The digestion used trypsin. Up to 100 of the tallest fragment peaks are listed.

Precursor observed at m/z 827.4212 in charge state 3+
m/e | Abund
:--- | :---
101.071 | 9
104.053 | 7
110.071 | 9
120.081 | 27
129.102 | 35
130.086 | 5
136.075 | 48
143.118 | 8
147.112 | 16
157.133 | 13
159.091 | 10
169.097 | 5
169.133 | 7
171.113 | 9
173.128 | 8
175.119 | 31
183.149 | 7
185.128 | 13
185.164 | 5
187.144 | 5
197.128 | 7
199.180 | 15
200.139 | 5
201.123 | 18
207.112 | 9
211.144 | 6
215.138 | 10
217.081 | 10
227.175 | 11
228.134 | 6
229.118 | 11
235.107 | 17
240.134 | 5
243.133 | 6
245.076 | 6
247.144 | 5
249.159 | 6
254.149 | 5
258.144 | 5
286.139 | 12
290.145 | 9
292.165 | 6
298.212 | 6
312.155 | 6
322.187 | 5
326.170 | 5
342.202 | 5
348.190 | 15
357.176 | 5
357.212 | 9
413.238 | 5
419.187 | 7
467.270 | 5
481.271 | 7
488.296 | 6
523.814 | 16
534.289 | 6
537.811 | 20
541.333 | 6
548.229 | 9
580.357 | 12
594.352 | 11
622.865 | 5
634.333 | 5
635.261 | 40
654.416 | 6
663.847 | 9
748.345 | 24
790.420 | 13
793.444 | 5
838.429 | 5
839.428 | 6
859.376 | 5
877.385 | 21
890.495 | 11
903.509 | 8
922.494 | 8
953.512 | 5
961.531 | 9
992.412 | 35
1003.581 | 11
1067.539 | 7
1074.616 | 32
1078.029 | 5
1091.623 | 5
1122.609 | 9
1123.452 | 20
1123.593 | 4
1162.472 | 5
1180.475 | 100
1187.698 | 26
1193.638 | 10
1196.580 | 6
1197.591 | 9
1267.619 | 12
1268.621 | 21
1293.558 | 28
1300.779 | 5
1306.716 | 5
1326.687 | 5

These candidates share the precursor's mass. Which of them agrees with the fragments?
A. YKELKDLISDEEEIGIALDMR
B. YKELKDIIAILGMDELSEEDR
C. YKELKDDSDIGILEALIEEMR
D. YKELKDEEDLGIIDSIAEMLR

Choice B, YKELKDIIAILGMDELSEEDR. b and y ions matched in the spectrum: 5 for A, 20 for B, 4 for C and 3 for D.

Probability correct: 99%
Fragment annotation:
| m/z | ion |
|---|---|
| 175.119 | y1 |
| 290.145 | y2 |
| 419.187 | y3 |
| 548.229 | y4 |
| 635.261 | y5 |
| 748.345 | y6 |
| 877.385 | y7 |
| 992.412 | y8 |
| 1123.452 | y9 |
| 1180.475 | y10 |
| 1293.558 | y11 |
| 292.165 | b2 |
| 534.289 | b4 |
| 890.495 | b7 |
| 1003.581 | b8 |
| 1074.616 | b9 |
| 537.811 | b9^2 |
| 1187.698 | b10 |
| 594.352 | b10^2 |
| 1300.779 | b11 |
| 859.376 | y7-H2O |
| 1162.472 | y10-H2O |
| 143.118 | internal LG-CO |
| 157.133 | internal IA-CO |
| 171.113 | internal LG |
| 173.128 | internal LS-CO |
| 185.128 | internal IA |
| 199.180 | internal II-CO |
| 201.123 | internal LS |
| 215.138 | internal EL-CO |
| 217.081 | internal SE |
| 227.175 | internal II |
| 229.118 | internal DI |
| 240.134 | internal KE-H2O |
| 243.133 | internal EL |
| 245.076 | internal DE |
| 258.144 | internal KE |
| 298.212 | internal IIA |
| 342.202 | internal DII |
| 357.212 | internal LKD |
| 413.238 | internal DIIA |
| 104.053 | imm. M |
| 136.075 | imm. Y |